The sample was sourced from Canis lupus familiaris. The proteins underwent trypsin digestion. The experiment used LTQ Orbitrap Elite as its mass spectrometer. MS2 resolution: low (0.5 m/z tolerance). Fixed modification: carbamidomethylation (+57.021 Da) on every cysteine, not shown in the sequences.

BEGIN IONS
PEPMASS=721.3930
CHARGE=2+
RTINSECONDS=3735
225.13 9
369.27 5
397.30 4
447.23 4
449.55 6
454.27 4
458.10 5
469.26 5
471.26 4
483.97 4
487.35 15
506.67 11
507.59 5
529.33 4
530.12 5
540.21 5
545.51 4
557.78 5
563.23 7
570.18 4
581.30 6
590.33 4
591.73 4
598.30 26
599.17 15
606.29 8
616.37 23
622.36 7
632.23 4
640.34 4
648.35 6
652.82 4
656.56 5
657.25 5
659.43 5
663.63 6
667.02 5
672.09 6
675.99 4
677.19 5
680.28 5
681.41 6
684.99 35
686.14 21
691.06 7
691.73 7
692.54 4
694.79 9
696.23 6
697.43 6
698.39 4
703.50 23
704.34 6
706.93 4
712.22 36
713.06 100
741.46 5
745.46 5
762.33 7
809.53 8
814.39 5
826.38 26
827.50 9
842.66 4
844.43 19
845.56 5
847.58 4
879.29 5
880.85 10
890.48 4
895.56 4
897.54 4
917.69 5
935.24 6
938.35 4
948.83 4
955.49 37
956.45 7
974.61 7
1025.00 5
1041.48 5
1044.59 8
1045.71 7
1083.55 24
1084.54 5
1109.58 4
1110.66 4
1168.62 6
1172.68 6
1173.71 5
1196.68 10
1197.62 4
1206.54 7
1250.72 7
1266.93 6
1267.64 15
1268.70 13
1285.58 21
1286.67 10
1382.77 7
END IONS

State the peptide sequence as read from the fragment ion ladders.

Precursor m/z 721.3930, charge 2+, neutral mass 1440.771 Da.

y series (read from the C-terminus; start 19.018, water plus a proton):
y ion 616.37: +597.35 = a stretch that the mass alone does not identify
y ion 745.46: +129.09 = E
y ion 844.43: +98.97 = V
y ion 1044.59: +200.16 = possibly A + E, or L/I + S, or T + V (order not shown)
y ion 1172.68: +128.09 = K/Q
y ion 1285.58: +112.90 = L/I
Difference between MH+ and the last y ion: 156.20 = R

b-ion series, N-terminus onward, starting at 1.007 (a proton):
b ion 598.30: +597.29 = a stretch that the mass alone does not identify
b ion 697.43: +99.13 = V
b ion 826.38: +128.95 = E
b ion 955.49: +129.11 = E
b ion 1083.55: +128.06 = K/Q
b ion 1196.68: +113.13 = L/I
b ion 1267.64: +70.96 = A
Remainder from the last b ion to MH+ minus water: 156.13 = R

Result: RL(K/Q){200.16}VEE(K/Q)LAR, incomplete where a mass is shown. Any L could be I.

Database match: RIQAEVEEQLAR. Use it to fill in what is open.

200.16 Da is AE, whose residues add up to 200.080.
Peptide mass: 1440.768 Da (calculated).

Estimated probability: 0.99
Fragment matches: 616.37 is y5; 745.46 is y6; 844.43 is y7; 1044.59 is y9; 1172.68 is y10; 1285.58 is y11; 598.30 is b5; 697.43 is b6; 826.38 is b7; 955.49 is b8; 1083.55 is b9; 1196.68 is b10; 1267.64 is b11; 581.30 is b5-NH3; 680.28 is b6-NH3; 1250.72 is b11-NH3; 1168.62 is a10; 487.35 is y4 or y8(2+); 712.22 is parent-H2O(2+); 698.39 is b6 13C; 827.50 is b7 13C; 845.56 is y7 13C; 1084.54 is b9 13C; 1173.71 is y10 13C; 1197.62 is b10 13C; 1268.70 is b11 13C; 1286.67 is y11 13C